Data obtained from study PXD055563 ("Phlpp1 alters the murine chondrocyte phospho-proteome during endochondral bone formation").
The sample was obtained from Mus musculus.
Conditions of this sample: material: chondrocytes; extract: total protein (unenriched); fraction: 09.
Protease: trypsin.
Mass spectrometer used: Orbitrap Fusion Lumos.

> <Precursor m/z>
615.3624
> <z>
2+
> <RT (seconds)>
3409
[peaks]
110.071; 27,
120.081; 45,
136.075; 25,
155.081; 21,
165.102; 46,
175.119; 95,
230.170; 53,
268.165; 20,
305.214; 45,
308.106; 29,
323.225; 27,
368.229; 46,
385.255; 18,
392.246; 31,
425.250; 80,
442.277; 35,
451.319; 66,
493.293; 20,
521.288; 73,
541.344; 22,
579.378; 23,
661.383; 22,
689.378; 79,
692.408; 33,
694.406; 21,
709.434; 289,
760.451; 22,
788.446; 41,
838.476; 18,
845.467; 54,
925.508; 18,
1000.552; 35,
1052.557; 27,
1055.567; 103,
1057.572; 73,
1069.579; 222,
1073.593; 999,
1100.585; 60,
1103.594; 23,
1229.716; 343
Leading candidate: [TMTpro]-SEPAVGPLR
Estimated confidence: 99%
Also possible: none in contention
Mods: a TMTpro tag on the N-terminus | Calculated monoisotopic mass: 1228.7100 Da | Error: +0.2 ppm | Share of listed intensity explained: 42% | Backbone bonds with an ion: 6 of 8 | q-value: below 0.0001 | Protein match: Sorbin and SH3 domain-containing protein 2 (Sorbs2, Q3UTJ2) | Position in protein: 339-347 | Precursor neutral mass: 1228.710 Da | Order taken from the database: P3-A4, P7-L8
Peaks accounted for:
| m/z | ion |
|---|---|
| 175.119 | y1+ |
| 385.255 | y3+ |
| 442.277 | y4+ |
| 541.344 | y5+ |
| 709.434 | y7+ |
| 838.476 | y8+ |
| 392.246 | b1+ |
| 521.288 | b2+ |
| 689.378 | b4+ |
| 788.446 | b5+ |
| 845.467 | b6+ |
| 368.229 | y3-NH3+ |
| 425.250 | y4-NH3+ |
| 692.408 | y7-NH3+ |
| 493.293 | a2+ |
| 661.383 | a4+ |
| 760.451 | a5+ |
| 1229.716 | p+ |
| 268.165 | int. PAV |
| 305.214 | intact tag |